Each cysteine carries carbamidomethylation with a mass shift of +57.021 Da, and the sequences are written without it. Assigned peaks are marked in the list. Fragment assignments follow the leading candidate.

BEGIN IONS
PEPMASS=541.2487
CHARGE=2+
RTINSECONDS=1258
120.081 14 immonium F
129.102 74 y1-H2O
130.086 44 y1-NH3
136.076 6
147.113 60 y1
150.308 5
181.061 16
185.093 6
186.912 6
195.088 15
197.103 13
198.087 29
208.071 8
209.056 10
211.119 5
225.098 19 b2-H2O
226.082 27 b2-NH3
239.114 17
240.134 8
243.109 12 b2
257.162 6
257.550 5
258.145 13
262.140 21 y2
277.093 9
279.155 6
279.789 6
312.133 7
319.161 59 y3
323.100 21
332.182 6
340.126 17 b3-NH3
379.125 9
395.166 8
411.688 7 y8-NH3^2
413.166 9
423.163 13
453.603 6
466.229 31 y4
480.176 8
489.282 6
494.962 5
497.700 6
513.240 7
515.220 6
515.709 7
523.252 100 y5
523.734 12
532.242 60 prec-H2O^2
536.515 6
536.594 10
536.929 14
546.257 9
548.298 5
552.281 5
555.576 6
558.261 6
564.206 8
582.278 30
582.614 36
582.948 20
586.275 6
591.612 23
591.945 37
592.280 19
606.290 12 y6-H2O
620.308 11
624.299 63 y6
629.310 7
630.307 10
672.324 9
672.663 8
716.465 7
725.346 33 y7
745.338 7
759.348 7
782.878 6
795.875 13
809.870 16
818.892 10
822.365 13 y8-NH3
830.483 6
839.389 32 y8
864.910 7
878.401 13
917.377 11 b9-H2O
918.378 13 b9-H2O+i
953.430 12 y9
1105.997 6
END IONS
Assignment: QNNTTGFGDK (99%)
Mods: none
Chemical formula: C44H68N14O18
Calculated monoisotopic mass: 1080.4836 Da
Matched intensity: 51%
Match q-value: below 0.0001
From protein: E3 SUMO-protein ligase RanBP2-like (LOC113492734, A0A7E5VD10)
Protein positions: 1696-1705
Taxon: Trichoplusia ni
Precursor neutral mass: 1080.483 Da
Residues whose order the peaks leave open: none

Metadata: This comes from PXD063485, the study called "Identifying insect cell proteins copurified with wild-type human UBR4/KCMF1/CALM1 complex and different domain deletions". Species of origin: Trichoplusia ni. Sample details: strain: High Five cells; material: purified recombinant human UBR4/KCMF1/CALM1 complex with copurified insect proteins; extract: HisTrap affinity and size-exclusion purification. Digest: trypsin. Which instrument and fragmentation? Orbitrap Exploris 480 and HCD.